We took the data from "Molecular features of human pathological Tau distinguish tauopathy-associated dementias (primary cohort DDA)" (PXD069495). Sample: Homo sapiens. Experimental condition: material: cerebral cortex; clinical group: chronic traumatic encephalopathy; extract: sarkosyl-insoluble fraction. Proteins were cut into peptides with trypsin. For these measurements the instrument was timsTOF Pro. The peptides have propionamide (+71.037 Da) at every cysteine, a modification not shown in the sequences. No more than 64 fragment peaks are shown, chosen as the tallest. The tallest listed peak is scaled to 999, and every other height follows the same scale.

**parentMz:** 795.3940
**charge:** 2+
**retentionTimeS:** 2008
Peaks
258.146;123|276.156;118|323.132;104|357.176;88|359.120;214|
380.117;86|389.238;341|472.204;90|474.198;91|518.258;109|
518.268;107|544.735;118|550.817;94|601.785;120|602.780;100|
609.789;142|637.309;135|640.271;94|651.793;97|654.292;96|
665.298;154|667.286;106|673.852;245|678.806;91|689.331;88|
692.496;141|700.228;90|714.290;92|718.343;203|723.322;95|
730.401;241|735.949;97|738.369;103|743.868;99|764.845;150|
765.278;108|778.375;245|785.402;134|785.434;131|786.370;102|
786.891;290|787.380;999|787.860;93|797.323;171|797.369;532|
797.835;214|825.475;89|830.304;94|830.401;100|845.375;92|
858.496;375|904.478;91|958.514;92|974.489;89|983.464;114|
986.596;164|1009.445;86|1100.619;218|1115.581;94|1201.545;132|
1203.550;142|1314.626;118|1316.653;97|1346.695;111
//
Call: NEDMNKDQILLEK (very strong, 99%)
Elemental formula: C66H112N18O25S
Precursor error: -2.0 ppm
Explained intensity: 31%
Cleavages seen: 9 of 12
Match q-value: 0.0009
Protein match: Septin-2 (SEPTIN2, Q15019)
Observed mass: 1588.773 Da
Termini: one end was not made by the enzyme
Order not fixed by the main ion series: D7-I9, E12-K13
Assigned peaks: y2-H2O 258.146, y2 276.156, internal DQI 357.176, b3 359.120, y3 389.238, b9^2 544.735, y9^2 550.817, y11^2 673.852, b6-H2O 714.290, y12^2 738.369, p-NH3^2 786.891, b7-NH3 830.304, y7 858.496, y8 986.596, y9 1100.619, b10 1201.545, b11 1314.626, y11 1346.695